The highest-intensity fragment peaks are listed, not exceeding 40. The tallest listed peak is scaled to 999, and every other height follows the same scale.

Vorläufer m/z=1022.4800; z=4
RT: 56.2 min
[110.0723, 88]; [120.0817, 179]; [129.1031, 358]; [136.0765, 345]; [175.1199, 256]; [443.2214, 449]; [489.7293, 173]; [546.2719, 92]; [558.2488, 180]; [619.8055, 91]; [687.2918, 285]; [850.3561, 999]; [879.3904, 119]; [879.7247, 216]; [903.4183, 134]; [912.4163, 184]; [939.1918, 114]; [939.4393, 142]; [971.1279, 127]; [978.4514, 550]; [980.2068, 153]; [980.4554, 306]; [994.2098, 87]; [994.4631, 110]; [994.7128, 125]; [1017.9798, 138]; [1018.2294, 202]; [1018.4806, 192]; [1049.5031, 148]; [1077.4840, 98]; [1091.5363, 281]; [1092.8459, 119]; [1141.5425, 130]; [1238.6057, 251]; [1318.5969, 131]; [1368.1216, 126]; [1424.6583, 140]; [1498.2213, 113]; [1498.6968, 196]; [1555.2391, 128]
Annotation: 110.0723 immonium H; 120.0817 immonium F; 136.0765 immonium Y; 175.1199 y1; 443.2214 y3; 489.7293 y7^2+; 546.2719 y8^2+; 558.2488 y4; 619.8055 y9^2+; 687.2918 y5; 850.3561 y6; 879.3904 b21^3+; 879.7247 b21^3+ isotope; 912.4163 b22^3+; 978.4514 y7; 1017.9798 precursor-NH3^4+; 1018.2294 precursor-NH3^4+ isotope; 1018.4806 precursor-NH3^4+ 2nd isotope; 1049.5031 y24^3+; 1077.4840 b9; 1091.5363 y8; 1141.5425 y26^3+; 1238.6057 y9; 1368.1216 b22^2+; 1424.6583 b23^2+
Proposed peptides:
1) LGYGSWFEHVQEFWEHRMDSNVLFLKYEDMHR selected as M+1	45%
2) LGYGSWFEHVQEFWEHRMDSN[Deamidated]VLFLKYEDMHR	25%
3) LGYGSWFEHVQ[Deamidated]EFWEHRMDSNVLFLKYEDMHR	15%
Observed mass: 4085.891 Da (M+1 peak)

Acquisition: Sample from Homo sapiens. Protease: trypsin. For these spectra the fragmentation method was HCD.